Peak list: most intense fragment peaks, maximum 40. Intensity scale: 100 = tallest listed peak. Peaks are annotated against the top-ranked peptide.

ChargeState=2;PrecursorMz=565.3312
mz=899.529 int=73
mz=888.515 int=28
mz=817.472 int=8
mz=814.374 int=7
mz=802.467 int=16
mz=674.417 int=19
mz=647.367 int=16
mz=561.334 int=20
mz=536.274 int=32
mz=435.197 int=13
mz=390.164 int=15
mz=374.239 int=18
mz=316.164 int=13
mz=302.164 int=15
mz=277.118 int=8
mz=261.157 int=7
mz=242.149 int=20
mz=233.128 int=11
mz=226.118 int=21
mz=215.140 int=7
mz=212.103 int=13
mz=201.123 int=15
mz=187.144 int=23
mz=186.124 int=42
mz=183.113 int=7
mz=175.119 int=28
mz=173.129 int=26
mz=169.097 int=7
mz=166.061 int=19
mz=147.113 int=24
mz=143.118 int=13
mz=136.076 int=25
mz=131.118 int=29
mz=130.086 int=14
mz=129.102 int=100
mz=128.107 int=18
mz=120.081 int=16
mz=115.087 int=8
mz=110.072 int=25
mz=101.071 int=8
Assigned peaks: y1-H2O (129.102), y10 (888.515), y1 (147.113), b2 (242.149), y4 (374.239), y7 (647.367), y1-NH3 (130.086), immonium Q (101.071), y9 (817.472)
Possible sequences:
#1 IQAGISSVGGLK: 0.90
Monoisotopic mass: 1128.6503 Da
Precursor mass error: -2.1 ppm
Intensity explained: 28%
Backbone bonds with an ion: 5 of 11
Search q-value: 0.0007
Order not shown by the fragments: I1-Q2, G4-I5, S6-V8, G9-L11

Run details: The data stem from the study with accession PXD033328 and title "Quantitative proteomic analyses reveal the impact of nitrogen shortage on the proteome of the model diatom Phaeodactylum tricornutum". Taxon: Phaeodactylum tricornutum. Experimental condition: strain: Pt1 CCMP2561; material: cells; time: 7 days. Protease for the digest: trypsin. The spectra come from Q Exactive HF, and fragmentation was by HCD.